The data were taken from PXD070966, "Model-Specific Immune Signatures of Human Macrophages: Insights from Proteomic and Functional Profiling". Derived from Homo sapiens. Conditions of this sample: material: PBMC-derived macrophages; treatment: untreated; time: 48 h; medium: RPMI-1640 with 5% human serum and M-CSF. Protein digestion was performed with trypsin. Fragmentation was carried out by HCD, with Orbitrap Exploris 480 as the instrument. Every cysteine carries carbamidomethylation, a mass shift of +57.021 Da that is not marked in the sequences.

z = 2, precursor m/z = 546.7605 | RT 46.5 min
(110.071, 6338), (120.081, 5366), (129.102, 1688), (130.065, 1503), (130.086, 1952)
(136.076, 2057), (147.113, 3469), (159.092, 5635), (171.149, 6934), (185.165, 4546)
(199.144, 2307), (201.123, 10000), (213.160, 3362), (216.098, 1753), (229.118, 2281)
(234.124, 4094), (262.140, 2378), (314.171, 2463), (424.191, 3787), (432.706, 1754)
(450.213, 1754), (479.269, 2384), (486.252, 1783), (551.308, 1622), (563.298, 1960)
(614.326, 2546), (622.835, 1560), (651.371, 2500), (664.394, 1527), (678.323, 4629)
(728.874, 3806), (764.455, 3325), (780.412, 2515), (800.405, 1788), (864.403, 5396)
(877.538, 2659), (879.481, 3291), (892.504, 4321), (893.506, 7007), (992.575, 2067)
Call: DIWDIQM[+15.9949]R, confident
Modifications: oxidation on M7
Elemental formula: C47H73N13O15S
Calculated monoisotopic mass: 1091.5070 Da
Error: -0.5 ppm
Intensity explained: 31%
Protein match: Guanylate-binding protein 2 (GBP2, P32456)
Location: 573-580
Residues whose order the peaks leave open: D1-I2, Q6-R8
Marked peaks: 450.213: y3+, 563.298: y4+, 678.323: y5+, 864.403: y6+, 432.706: y6++, 229.118: b2+, 614.326: y5-CH4SO+, 800.405: y6-CH4SO+, 424.191: y6-NH3++, 201.123: a2+, 159.092: imm. W